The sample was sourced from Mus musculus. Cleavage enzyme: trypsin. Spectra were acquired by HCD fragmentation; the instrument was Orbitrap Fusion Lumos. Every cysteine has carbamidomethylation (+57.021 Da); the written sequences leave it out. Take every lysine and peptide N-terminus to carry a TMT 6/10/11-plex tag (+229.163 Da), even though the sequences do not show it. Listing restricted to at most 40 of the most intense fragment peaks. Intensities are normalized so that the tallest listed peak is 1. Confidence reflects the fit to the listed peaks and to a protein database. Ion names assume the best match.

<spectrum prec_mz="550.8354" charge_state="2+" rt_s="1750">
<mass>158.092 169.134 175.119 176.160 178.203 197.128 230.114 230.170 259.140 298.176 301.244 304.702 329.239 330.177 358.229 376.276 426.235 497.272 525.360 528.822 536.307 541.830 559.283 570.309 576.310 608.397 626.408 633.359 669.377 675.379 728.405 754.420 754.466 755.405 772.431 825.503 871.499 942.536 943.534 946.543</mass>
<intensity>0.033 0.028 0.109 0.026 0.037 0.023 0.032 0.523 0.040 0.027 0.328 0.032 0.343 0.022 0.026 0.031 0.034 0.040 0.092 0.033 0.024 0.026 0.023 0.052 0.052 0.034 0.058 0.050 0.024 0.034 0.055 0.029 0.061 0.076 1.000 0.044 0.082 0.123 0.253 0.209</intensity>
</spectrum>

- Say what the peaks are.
  * 175.119 = y(1)
* 576.310 = y(5)
* 675.379 = y(6)
* 772.431 = y(7)
* 329.239 = b(1)
* 525.360 = b(3)
* 626.408 = b(4)
* 754.466 = b(5)
* 825.503 = b(6)
* 158.092 = y(1)-NH3
* 259.140 = y(2)-NH3
* 330.177 = y(3)-NH3
* 559.283 = y(5)-NH3
* 754.420 = y(7)-H2O
* 755.405 = y(7)-NH3
* 608.397 = b(4)-H2O
* 301.244 = a(1)
* 541.830 = p-H2O^2
* 169.134 = internal-PV-CO
* 197.128 = internal-PV
* 230.114 = internal-TQ
* 298.176 = internal-PVT
* 426.235 = internal-PVTQ
* 497.272 = internal-PVTQA
* 230.170 = tag ion

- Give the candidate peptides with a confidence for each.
  #1 VPVTQATR (confidence 99%)

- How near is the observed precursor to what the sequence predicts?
  We calculate m/z 550.8349, so the error is +0.9 ppm.